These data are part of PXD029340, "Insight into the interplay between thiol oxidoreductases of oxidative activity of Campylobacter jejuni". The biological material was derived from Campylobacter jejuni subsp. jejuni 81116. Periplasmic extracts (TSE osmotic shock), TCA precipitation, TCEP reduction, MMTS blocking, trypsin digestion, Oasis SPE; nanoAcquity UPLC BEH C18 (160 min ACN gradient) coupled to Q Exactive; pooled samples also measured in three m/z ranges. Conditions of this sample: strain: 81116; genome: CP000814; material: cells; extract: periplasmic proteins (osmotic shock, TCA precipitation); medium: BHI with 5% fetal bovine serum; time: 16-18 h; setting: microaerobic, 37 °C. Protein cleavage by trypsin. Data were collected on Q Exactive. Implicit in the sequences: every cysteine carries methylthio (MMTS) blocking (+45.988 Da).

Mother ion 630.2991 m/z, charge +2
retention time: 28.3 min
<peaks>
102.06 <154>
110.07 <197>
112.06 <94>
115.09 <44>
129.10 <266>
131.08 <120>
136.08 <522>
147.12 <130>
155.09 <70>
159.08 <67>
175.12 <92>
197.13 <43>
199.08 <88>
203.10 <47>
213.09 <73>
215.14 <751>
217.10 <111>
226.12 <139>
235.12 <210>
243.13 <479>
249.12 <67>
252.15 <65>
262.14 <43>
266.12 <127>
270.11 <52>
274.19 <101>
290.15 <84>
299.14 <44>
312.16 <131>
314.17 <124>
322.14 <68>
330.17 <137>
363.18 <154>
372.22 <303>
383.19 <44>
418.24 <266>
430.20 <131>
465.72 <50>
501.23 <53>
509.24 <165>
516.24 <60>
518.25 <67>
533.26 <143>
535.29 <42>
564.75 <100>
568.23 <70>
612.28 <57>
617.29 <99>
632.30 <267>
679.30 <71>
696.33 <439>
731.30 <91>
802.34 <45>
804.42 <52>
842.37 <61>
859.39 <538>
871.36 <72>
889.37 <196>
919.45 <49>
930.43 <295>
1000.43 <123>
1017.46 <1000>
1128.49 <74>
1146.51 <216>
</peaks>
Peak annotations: y2 262.14; y3 418.24; y5 696.33; y6 859.39; y6^2 430.20; y7 930.43; y7^2 465.72; y8 1017.46; y8^2 509.24; y9 1146.51; b2 243.13; b3 330.17; y4-17 516.24; y5-17 679.30; y8-17 1000.43; y9-18 1128.49; y9-18^2 564.75; b3-18 312.16; b4-18 383.19; a2 215.14; internal-SA-28 131.08; internal-SA 159.08; internal-SAY 322.14; imm E 102.06; imm Y 136.08
Sequences that fit: {"LESAYYDRDK": "99%"}
Elemental formula: C55H82N14O20
Monoisotopic mass: 1258.5830 Da
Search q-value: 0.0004
Precursor neutral mass: 1258.584 Da